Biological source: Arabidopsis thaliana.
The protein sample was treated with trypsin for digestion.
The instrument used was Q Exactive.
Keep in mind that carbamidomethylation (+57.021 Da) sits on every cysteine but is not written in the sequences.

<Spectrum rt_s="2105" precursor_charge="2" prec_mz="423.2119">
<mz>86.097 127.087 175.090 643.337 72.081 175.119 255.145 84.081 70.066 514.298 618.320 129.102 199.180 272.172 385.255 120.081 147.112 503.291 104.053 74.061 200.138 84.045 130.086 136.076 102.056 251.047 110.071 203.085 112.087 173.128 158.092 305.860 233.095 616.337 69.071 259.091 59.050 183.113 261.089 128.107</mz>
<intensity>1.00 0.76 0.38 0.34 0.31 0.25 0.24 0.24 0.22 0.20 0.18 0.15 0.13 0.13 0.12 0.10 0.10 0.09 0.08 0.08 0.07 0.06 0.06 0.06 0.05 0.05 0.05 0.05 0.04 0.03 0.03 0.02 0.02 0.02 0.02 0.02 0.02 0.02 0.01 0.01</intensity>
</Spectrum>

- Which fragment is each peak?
  86.097 imm. L/I
175.090 a2
643.337 y5
175.119 y1
255.145 y2-NH3
70.066 imm. P
514.298 y4
272.172 y2
385.255 y3
104.053 imm. M
84.045 imm. E-H2O
102.056 imm. E
203.085 b2
112.087 imm. R-NH3
158.092 y1-NH3
233.095 int ME-CO
259.091 int EE
261.089 int ME

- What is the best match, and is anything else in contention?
  AMEELPR (99%)

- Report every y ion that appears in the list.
  y1, y2, y3, y4 and y5.

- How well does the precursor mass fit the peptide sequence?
  m/z (calc) = 423.2129; error = -2.4 ppm.